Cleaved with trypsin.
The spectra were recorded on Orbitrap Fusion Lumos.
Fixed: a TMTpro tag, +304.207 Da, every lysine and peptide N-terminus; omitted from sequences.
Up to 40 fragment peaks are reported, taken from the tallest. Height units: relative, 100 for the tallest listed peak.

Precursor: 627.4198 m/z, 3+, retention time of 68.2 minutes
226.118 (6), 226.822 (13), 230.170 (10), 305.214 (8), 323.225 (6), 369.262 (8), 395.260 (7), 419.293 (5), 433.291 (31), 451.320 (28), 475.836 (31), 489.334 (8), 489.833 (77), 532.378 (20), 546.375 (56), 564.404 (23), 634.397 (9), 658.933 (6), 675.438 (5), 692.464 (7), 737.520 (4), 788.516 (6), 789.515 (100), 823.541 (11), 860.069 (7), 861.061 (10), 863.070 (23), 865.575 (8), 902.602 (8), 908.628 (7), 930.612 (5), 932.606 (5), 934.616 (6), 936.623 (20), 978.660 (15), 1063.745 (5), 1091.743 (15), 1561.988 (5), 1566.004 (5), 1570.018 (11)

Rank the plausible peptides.
KQLIPQLK [99%]

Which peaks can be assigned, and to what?
451.32 y1, 564.40 y2, 692.46 y3, 789.52 y4, 395.26 y4++, 902.60 y5, 737.52 b1, 369.26 b1++, 865.58 b2, 433.29 b2++, 978.66 b3, 489.83 b3++, 1091.74 b4, 546.38 b4++, 658.93 b6++, 675.44 y3-NH3, 1063.75 a4, 226.12 int. PQ, 305.21 cleaved tag

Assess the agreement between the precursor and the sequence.
The m/z should be 627.4220 in theory, so the error is -3.4 ppm.

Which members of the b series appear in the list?
b1, b2, b3, b4 and b6.